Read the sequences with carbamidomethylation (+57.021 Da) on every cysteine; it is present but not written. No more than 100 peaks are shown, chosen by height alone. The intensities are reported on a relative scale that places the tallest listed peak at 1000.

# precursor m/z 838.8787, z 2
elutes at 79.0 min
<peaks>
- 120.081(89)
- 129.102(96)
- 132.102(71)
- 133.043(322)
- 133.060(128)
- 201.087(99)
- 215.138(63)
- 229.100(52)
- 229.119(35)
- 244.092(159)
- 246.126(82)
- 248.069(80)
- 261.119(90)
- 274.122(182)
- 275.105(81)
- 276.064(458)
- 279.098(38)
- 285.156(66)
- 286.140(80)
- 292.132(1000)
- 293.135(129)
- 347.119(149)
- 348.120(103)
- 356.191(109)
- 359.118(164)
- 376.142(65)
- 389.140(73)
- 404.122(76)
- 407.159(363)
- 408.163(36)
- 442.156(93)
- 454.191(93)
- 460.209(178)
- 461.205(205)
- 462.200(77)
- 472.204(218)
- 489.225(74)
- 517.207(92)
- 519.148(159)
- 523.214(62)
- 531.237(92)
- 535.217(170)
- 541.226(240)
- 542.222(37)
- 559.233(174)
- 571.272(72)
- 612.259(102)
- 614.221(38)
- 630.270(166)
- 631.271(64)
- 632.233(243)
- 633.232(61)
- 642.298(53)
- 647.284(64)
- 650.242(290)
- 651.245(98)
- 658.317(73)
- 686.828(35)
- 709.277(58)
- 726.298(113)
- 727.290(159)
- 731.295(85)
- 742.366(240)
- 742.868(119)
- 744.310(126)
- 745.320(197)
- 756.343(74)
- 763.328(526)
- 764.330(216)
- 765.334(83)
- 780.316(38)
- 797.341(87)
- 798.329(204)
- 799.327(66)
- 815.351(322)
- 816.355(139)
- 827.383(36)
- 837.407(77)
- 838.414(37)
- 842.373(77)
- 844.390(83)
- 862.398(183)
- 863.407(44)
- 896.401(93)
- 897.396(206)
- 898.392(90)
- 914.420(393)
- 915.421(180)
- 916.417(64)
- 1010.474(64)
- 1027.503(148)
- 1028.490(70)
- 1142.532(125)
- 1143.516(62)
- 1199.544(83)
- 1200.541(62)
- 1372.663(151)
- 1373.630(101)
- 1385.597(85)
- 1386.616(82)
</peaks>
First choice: AEGSDVANAVLDGADCI
Conf.: 0.99
Mods: only the fixed ones
Chemical formula: C67H109N19O29S
Monoisotopic mass: 1675.7359 Da
Mass error: +4.1 ppm
Matched intensity: 70%
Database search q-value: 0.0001
Precursor neutral mass: 1675.743 Da
Specificity: one end was not made by the enzyme
Annotated peaks:
* 132.102 = y1
* 292.132 = y2
* 407.159 = y3
* 535.217 = y5
* 650.242 = y6
* 763.328 = y7
* 862.398 = y8
* 201.087 = b2
* 559.233 = b6
* 630.270 = b7
* 744.310 = b8
* 815.351 = b9
* 914.420 = b10
* 1027.503 = b11
* 1142.532 = b12
* 1199.544 = b13
* 274.122 = y2-H2O
* 517.207 = y5-H2O
* 632.233 = y6-H2O
* 745.320 = y7-H2O
* 844.390 = y8-H2O
* 442.156 = b5-H2O
* 541.226 = b6-H2O
* 612.259 = b7-H2O
* 726.298 = b8-H2O
* 727.290 = b8-NH3
* 797.341 = b9-H2O
* 798.329 = b9-NH3
* 896.401 = b10-H2O
* 897.396 = b10-NH3
* 1010.474 = b11-NH3
* 531.237 = a6
* 229.119 = int. LD
* 244.092 = int. DGA
* 248.069 = int. DC-CO
* 276.064 = int. DC
* 285.156 = int. VAN
* 286.140 = int. DVA
* 356.191 = int. VANA
* 359.118 = int. DGAD
* 404.122 = int. GADC
* 133.043 = immonium C(cam)
* 293.135 = y2 iso1
* 408.163 = y3 iso1
* 631.271 = b7 iso1
* 633.232 = y6-H2O iso1
* 651.245 = y6 iso1
* 764.330 = y7 iso1
* 765.334 = y7 iso2
* 799.327 = b9-NH3 iso1
* 816.355 = b9 iso1
* 863.407 = y8 iso1
* 898.392 = b10-NH3 iso1
* 915.421 = b10 iso1
* 916.417 = b10 iso2
* 1200.541 = b13 iso1

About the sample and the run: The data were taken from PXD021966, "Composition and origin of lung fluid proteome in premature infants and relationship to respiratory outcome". Taxonomy: Homo sapiens. Experimental condition: material: tracheal aspirate; clinical group: intubated premature infant with lung injury. The protease used was trypsin. The peptide ions were fragmented by HCD; the mass spectrometer was Q Exactive.